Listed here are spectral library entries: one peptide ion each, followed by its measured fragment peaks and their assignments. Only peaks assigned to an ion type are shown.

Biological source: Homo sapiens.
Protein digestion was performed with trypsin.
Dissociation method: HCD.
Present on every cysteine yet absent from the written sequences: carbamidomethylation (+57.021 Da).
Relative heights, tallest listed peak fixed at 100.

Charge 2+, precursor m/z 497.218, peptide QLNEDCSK
101.071 19 a(1)
101.107 6 immonium K
129.102 100 y(1)-H2O
130.086 32 y(1)-NH3
133.043 17 immonium C(cam)
147.112 51 y(1)
214.155 58 a(2)
216.134 15 y(2)-H2O
224.139 43 b(2)-H2O
225.123 30 b(2)-NH3
226.083 11 internal NE-H2O
234.144 50 y(2)
242.150 8 b(2)
244.092 27 internal NE
248.069 9 internal CS
276.065 6 internal DC
338.182 13 b(3)-H2O
339.163 24 b(3)-NH3
359.117 12 internal NED
394.174 68 y(3)
467.226 13 b(4)-H2O
488.212 91 precursor-H2O 2+
509.201 67 y(4)
582.250 28 b(5)-H2O
620.234 24 y(5)-H2O
638.242 37 y(5)
734.273 7 y(6)-H2O
735.260 31 y(6)-NH3
752.285 74 y(6)
847.331 6 b(7)
865.365 13 y(7)
Estimated confidence: 99%

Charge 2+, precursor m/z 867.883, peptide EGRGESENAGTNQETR
112.087 2 immonium R-NH3
157.108 1 y(1)-H2O
158.092 1 y(1)-NH3
175.119 18 y(1)
259.141 2 y(2)-NH3
276.166 35 y(2)
326.146 2 b(3)-NH3
343.171 7 b(3)
405.210 1 y(3)
501.239 1 a(5)
529.235 8 b(5)
533.271 2 y(4)
616.266 2 b(6)
630.281 1 y(5)-NH3
647.305 2 y(5)
745.308 8 b(7)
748.352 2 y(6)
788.363 2 y(7)-NH3
803.361 41 y(15) 2+
805.382 8 y(7)
841.354 1 b(8)-H2O
858.879 100 precursor-H2O 2+
876.410 4 y(8)
930.392 3 b(9)
973.434 1 y(9)-NH3
987.415 1 b(10)
990.453 9 y(9)
1088.454 2 b(11)
1101.489 1 y(10)-H2O
1119.505 2 y(10)
1202.504 4 b(12)
1206.529 10 y(11)
1330.571 2 b(13)
1392.593 5 y(13)
1441.596 1 b(14)-H2O
1459.612 14 b(14)
1560.677 1 b(15)
Estimated confidence: 99%

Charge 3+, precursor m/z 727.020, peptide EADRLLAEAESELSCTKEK
102.056 51 a(1)
129.102 100 y(1)-H2O
130.086 19 y(1)-NH3
147.113 20 y(1)
173.092 10 a(2)
201.087 21 b(2)
258.144 9 y(2)-H2O
505.302 10 y(4)
567.291 8 b(5)-H2O
665.332 11 y(5)
680.377 14 b(6)-H2O
698.388 19 b(6)
751.418 11 b(7)-H2O
752.357 44 y(6)
769.420 26 b(7)
865.444 23 y(7)
880.450 16 b(8)-H2O
898.465 44 b(8)
969.503 25 b(9)
994.483 11 y(8)
1081.527 19 y(9)
1098.546 15 b(10)
1314.622 9 b(12)
Estimated confidence: 99%